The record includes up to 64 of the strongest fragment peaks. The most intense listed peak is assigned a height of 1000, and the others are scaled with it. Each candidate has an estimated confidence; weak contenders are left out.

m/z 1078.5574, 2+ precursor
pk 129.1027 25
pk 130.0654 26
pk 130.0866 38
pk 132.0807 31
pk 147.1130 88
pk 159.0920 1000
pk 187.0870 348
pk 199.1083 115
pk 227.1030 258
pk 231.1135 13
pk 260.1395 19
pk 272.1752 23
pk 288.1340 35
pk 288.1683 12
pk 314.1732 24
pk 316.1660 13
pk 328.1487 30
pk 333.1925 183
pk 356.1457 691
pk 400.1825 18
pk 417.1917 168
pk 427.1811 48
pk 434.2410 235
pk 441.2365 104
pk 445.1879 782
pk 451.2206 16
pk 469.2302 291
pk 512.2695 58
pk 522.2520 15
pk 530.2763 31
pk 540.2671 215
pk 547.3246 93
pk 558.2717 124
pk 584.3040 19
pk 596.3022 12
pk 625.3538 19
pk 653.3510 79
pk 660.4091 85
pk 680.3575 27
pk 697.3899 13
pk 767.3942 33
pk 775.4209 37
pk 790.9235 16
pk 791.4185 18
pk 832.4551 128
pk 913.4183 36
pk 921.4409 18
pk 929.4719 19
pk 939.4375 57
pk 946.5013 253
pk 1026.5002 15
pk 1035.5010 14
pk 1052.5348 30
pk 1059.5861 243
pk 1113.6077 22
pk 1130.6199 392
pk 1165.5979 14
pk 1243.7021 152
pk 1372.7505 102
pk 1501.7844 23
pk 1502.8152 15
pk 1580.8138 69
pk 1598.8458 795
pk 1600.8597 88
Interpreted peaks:
* 147.11 = y1
* 333.19 = y2
* 434.24 = y3
* 547.32 = y4
* 660.41 = y5
* 832.46 = y7
* 946.50 = y8
* 1059.59 = y9
* 1130.62 = y10
* 1243.70 = y11
* 1372.75 = y12
* 1501.78 = y13
* 1598.85 = y14
* 445.19 = b3
* 558.27 = b4
* 913.42 = b7
* 1026.50 = b8
* 129.10 = y1-H2O
* 130.09 = y1-NH3
* 316.17 = y2-NH3
* 929.47 = y8-NH3
* 790.92 = y14-H2O^2
* 791.42 = y14-NH3^2
* 427.18 = b3-H2O
* 540.27 = b4-H2O
* 231.11 = a2
* 417.19 = a3
* 530.28 = a4
* 199.11 = internal-PE-CO
* 227.10 = internal-PE
* 260.14 = internal-TW-CO
* 288.13 = internal-TW
* 314.17 = internal-EIA
* 356.15 = internal-PEE
* 400.18 = internal-LNGD
* 469.23 = internal-LPEE
* 653.35 = internal-PEEIAL
* 159.09 = imm. W
Rank 1: (pyro)-QFWLPEEIALNGDLLTWK
Est. probability: 0.99
Competing matches: -
Modified residues: cyclisation to pyroglutamate on the N-terminus
Matched intensity: 86%
Cleavages seen: 14 of 17
Precursor neutral mass: 2155.100 Da
Residues the ladder does not order: Q1-W3, G12-D13

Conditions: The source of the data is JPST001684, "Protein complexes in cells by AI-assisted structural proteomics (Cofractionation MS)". Organism: Bacillus subtilis subsp. subtilis str. 168. Sample details: strain: 168. The digesting enzyme was trypsin. Run on Q Exactive.